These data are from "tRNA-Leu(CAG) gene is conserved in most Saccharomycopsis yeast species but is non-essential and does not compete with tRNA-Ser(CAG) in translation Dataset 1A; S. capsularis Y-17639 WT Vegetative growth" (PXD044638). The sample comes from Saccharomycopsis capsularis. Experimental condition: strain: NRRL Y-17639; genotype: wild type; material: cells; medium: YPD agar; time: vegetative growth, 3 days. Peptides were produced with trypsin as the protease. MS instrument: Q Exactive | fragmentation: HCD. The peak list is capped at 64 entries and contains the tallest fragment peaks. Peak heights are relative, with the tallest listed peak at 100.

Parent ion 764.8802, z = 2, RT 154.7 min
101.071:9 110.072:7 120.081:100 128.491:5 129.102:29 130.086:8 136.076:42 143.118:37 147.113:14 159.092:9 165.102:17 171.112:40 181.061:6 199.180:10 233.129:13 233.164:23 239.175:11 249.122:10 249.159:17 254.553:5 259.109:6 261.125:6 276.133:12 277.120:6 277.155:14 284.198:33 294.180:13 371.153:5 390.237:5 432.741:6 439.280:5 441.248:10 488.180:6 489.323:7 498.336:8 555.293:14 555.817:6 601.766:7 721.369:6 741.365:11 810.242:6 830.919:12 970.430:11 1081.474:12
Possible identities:
1. GLLFQNDWNFFK (almost certain)
Modified residues: none
Calculated monoisotopic mass: 1527.7510 Da
Error: -3.4 ppm
Intensity explained: 59%
Backbone bonds with an ion: 8 of 11
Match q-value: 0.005
Source protein: Dilute domain-containing protein (DASC09_029900, A0AAV5QL32)
Observed mass: 1527.746 Da
Residues the ladder does not order: G1-L2, F4-Q5, N6-D7
Assigned peaks: immonium F = 120.081 | b2 = 171.112 | a2 = 143.118 | b3 = 284.198 | y1-H2O = 129.102 | y1 = 147.113 | y2-NH3 = 277.155 | y4 = 555.293 | y2 = 294.180 | y8-NH3 = 1081.474 | internal FQ = 276.133 | y7 = 970.430 | y5 = 741.365 | y3 = 441.248 | immonium Q = 101.071 | immonium W = 159.092 | y1-NH3 = 130.086